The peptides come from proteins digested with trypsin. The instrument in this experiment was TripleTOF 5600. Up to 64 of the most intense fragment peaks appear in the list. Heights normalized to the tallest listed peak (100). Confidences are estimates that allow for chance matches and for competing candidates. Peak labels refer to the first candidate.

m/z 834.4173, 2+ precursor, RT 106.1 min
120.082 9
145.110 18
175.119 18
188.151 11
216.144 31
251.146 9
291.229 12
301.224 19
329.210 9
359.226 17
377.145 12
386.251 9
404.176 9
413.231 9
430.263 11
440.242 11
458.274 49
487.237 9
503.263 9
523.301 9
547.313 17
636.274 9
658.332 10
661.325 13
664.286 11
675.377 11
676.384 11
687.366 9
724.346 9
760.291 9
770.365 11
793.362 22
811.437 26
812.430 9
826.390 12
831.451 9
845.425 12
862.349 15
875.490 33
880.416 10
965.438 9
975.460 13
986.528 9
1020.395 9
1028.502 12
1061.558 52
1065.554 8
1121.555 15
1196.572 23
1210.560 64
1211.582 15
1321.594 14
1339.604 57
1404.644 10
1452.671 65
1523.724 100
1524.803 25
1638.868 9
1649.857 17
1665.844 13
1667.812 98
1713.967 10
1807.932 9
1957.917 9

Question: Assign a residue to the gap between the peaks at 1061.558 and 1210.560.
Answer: Peak-to-peak difference 149.002; matches cysteine (C) with methylthio (MMTS) blocking, residue mass 148.997.

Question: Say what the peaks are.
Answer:
175.119  y1
547.313  y5
675.377  y6
875.490  y8
1061.558  y10
1210.560  y11
1339.604  y12
1452.671  y13
216.144  b1
458.274  b3
664.286  b5
986.528  y9-H2O
1321.594  y12-H2O
862.349  b7-H2O
1404.644  b12-H2O
188.151  a1
1667.812  precursor
145.110  whole tag

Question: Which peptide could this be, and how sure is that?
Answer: {"[iTRAQ4plex]-ALEC[Methylthio]GESIQSLTAR": "99%"}

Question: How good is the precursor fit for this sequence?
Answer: The calculated value is m/z 834.4143, and the resulting error is +3.6 ppm.

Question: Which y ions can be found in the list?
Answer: y1, y5, y6, y8, y10, y11, y12 and y13.

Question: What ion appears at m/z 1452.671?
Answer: The peak at m/z 1452.671 is the ion y13, which here means the last 13 residues (LECGESIQSLTAR), charge 1+.

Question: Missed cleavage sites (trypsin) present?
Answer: Missed sites: 0.